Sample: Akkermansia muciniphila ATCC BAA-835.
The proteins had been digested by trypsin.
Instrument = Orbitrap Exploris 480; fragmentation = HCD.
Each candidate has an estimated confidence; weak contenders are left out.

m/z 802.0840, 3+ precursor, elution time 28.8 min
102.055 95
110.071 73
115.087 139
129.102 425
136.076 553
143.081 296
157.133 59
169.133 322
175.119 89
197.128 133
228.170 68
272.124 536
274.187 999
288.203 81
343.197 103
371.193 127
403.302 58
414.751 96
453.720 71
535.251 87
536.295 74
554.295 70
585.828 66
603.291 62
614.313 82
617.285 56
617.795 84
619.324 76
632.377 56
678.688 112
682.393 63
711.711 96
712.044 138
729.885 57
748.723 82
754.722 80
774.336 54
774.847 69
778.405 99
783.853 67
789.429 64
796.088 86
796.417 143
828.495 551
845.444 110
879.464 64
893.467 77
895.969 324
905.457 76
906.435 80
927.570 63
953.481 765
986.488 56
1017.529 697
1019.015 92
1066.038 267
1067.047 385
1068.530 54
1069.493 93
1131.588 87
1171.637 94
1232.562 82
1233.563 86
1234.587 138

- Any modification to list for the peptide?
  No, none to report.

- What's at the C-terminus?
  Arginine, symbol R.

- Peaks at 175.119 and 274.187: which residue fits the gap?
  The gap is 99.068, which matches valine (V), residue mass 99.068.

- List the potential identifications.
  AAEVKDTSLRVPSGCTGIVMDVR
Probability correct: 99%

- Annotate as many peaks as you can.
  {"imm(E)": 102.06, "a2": 115.09, "b2": 143.08, "internal VP-CO": 169.13, "y1": 175.12, "internal VP": 197.13, "internal VK": 228.17, "b3": 272.12, "y2": 274.19, "a4": 343.20, "b4": 371.19, "b10++": 536.30, "b11++": 585.83, "b6": 614.31, "y12++": 617.80, "y5": 619.32, "y20+++": 711.71, "y20+++ 13C": 712.04, "y21+++": 754.72, "y22+++": 778.41, "y7": 789.43, "p-H2O+++": 796.09, "p-NH3+++": 796.42, "y16++": 845.44, "b18++": 893.47, "y17++": 895.97, "y18++": 953.48, "y19++": 1017.53, "b21++": 1066.04, "y21++": 1131.59, "y12": 1234.59}